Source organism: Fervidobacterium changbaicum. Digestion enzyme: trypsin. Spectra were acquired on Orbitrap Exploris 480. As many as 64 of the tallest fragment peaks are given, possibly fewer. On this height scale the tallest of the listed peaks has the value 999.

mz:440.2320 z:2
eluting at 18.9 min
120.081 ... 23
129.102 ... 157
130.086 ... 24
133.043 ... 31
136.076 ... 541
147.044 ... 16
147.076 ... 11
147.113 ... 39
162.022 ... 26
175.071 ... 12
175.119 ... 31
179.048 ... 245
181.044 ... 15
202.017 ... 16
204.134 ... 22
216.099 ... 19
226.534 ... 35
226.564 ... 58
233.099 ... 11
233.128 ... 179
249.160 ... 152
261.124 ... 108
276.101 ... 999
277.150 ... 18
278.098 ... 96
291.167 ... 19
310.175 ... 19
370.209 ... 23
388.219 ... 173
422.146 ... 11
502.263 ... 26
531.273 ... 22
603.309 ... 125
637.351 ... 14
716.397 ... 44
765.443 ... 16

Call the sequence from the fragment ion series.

At charge 2+, a precursor m/z of 440.2320 gives a neutral mass of 878.449 Da.

y series | from C-terminus | start H2O + H+ (19.018):
y1 147.113: +128.095 = K
y2 204.134: +57.021 = G
y3 291.167: +87.033 = S
y4 388.219: +97.052 = P
y5 502.263: +114.044 = N
y6 603.309: +101.046 = T
y7 716.397: +113.088 = L/I
From the final y ion to the full peptide (MH+): 163.06 = Y

Assigned peptide YLTNPSGK, theoretical mass 878.450 Da. The masses do not tell L from I, so that choice is not read from the ladders.

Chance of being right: 0.99
Assigned peaks:
* 136.076 = immonium Y
* 388.219 = y4
* 129.102 = y1-H2O
* 249.160 = a2
* 603.309 = y6
* 716.397 = y7
* 147.113 = y1
* 502.263 = y5
* 130.086 = y1-NH3
* 370.209 = y4-H2O
* 204.134 = y2
* 291.167 = y3